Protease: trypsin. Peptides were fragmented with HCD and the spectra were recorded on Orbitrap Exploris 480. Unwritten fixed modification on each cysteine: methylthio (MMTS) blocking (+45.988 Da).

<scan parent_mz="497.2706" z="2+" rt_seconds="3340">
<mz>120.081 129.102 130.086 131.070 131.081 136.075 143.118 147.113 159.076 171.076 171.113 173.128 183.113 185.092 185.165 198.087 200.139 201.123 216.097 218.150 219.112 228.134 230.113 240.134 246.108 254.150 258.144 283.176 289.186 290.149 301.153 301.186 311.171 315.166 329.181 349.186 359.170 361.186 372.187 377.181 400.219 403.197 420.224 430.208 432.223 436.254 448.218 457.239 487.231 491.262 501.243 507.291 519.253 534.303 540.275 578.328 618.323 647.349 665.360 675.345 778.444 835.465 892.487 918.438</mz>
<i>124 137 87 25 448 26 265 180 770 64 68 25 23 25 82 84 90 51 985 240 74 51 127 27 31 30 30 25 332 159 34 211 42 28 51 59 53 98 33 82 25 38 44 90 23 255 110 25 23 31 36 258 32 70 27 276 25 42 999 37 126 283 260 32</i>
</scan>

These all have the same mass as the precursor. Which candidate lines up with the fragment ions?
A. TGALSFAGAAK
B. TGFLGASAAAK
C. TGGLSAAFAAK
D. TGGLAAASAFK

Choice C, TGGLSAAFAAK. Matched b and y ion counts: 7 for A, 6 for B, 14 for C and 9 for D.

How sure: almost certain
Peak assignments: imm(F) = 120.081, y1-18 = 129.102, y1-17 = 130.086, a2 = 131.081, internal GL-28 = 143.118, y1 = 147.113, b2 = 159.076, internal GL = 171.113, b3-18 = 198.087, y2-18 = 200.139, y2-17 = 201.123, b3 = 216.097, y2 = 218.150, internal AF = 219.112, internal GGL = 228.134, internal SAA = 230.113, internal GLS-18 = 240.134, y5^2 = 254.150, internal GLS = 258.144, y3 = 289.186, internal AAF = 290.149, a4 = 301.186, b4-18 = 311.171, internal GGLS = 315.166, b4 = 329.181, internal AAFA = 361.186, internal SAAF = 377.181, y4 = 436.254, y5 = 507.291, b7-18 = 540.275, y6 = 578.328, y7-18 = 647.349, y7 = 665.360, y8 = 778.444, y9 = 835.465, y10 = 892.487